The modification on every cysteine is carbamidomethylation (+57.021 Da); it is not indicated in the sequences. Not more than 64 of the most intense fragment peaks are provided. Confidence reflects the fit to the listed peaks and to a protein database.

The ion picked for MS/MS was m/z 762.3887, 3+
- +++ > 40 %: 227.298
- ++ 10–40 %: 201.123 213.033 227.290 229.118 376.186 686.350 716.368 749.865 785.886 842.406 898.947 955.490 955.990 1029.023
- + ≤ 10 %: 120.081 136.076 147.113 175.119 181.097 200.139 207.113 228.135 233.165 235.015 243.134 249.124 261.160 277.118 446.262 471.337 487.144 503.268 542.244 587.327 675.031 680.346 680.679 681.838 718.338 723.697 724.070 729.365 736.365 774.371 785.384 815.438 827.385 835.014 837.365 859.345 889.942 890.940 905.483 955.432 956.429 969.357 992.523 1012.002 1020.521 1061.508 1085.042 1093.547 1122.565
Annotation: 120.081 is immonium F, 175.119 is y1, 201.123 is a2, 229.118 is b2, 376.186 is b3, 587.327 is y5, 686.350 is y18^3+, 716.368 is y6, 729.365 is y19^3+, 749.865 is y13^2+, 815.438 is y7, 842.406 is y15^2+, 889.942 is y16-18^2+, 898.947 is y16^2+, 955.490 is y17^2+, 955.990 is y17^2+ isotope, 1029.023 is y18^2+, 1093.547 is y19^2+
Candidate: VEFLLNAHSSKDEVQ[Deamidated]NAVQR
Probability: 90%
Molecular formula: C98H157N29O34 | Precursor mass error: -0.2 ppm | Explained intensity: 45% | Backbone bonds with an ion: 10 of 19 | Residues whose order the peaks leave open: N6-A7, H8-E13, N16-Q19

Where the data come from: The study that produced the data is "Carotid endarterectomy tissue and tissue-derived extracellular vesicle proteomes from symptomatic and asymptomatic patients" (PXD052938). The origin of the sample is Homo sapiens. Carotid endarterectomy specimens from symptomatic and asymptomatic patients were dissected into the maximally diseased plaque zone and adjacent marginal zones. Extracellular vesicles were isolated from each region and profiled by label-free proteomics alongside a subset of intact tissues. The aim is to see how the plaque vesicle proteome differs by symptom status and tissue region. Protease for the digest: trypsin. Instrument used: Orbitrap Exploris 480. Fragmentation used: HCD.